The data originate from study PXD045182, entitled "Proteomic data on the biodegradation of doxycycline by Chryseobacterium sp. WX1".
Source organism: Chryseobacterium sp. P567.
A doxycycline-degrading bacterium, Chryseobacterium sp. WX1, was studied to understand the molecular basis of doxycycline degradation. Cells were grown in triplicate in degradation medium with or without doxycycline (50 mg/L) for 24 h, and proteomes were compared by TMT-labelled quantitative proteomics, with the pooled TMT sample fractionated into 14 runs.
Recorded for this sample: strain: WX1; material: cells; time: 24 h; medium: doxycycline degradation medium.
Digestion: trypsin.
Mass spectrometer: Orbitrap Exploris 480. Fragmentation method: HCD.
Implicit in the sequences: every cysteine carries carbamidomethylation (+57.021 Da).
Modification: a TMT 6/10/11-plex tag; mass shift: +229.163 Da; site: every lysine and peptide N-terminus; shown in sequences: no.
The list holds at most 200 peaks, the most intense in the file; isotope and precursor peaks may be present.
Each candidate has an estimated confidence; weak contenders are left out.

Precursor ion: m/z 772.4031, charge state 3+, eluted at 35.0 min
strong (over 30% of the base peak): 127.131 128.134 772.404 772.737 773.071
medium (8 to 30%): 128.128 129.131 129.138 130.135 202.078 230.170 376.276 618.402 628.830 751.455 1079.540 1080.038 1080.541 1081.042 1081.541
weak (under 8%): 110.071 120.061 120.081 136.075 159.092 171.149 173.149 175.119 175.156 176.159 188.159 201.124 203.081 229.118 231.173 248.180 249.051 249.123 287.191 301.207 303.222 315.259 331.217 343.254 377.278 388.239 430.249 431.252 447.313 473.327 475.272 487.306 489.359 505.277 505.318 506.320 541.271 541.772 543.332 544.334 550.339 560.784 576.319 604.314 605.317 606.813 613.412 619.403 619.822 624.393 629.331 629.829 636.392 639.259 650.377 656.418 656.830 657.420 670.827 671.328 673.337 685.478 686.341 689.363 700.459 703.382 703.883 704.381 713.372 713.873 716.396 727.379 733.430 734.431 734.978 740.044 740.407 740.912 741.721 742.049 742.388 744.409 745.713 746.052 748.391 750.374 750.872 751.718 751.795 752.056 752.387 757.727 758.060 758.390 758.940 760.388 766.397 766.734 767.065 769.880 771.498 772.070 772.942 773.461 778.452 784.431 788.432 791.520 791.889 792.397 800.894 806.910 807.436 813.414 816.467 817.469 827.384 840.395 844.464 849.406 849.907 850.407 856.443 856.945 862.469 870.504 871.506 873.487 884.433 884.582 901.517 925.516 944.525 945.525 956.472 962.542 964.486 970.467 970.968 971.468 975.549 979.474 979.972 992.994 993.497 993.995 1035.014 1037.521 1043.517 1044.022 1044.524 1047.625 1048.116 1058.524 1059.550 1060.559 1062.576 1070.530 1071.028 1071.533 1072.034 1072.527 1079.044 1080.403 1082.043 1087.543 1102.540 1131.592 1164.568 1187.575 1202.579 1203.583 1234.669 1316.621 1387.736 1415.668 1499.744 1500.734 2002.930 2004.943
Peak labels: 376.28 y1+, 505.32 y2+, 618.40 y3+, 733.43 y4+, 862.47 y5+, 975.55 y6+, 1234.67 y9+, 686.34 y10++, 1499.74 y12+, 750.37 y12++, 806.91 y13++, 856.44 y14++, 964.49 y16++, 992.99 y17++, 331.22 b1+, 388.24 b2+, 475.27 b3+, 604.31 b4+, 703.38 b5+, 816.47 b6+, 873.49 b7+, 944.53 b8+, 487.31 y2-H2O+, 716.40 y4-NH3+, 844.46 y5-H2O+, 303.22 a1+, 576.32 a4+, 766.40 precursor-H2O+++, 766.73 precursor-NH3+++, 772.40 precursor+++, 230.17 cleaved tag, 127.13 reporter ion, 128.13 reporter ion, 128.13 reporter ion, 129.13 reporter ion, 129.14 reporter ion, 130.14 reporter ion, 231.17 cleaved tag isotope, 377.28 y1+ isotope, 506.32 y2+ isotope, 605.32 b4+ isotope, 619.40 y3+ isotope, 704.38 b5+ isotope, 734.43 y4+ isotope, 750.87 y12++ isotope, 767.07 precursor-NH3+++ isotope, 772.74 precursor+++ isotope, 773.07 precursor+++ 2nd isotope, 817.47 b6+ isotope, 945.53 b8+ isotope, 993.50 y17++ isotope, 994.00 y17++ 2nd isotope
Candidates: {"TGSEVIGADATSIEDLEK plus a sodium ion in place of a proton (+21.982 Da), site not determined": "90%"}
Neutral mass: 2314.187 Da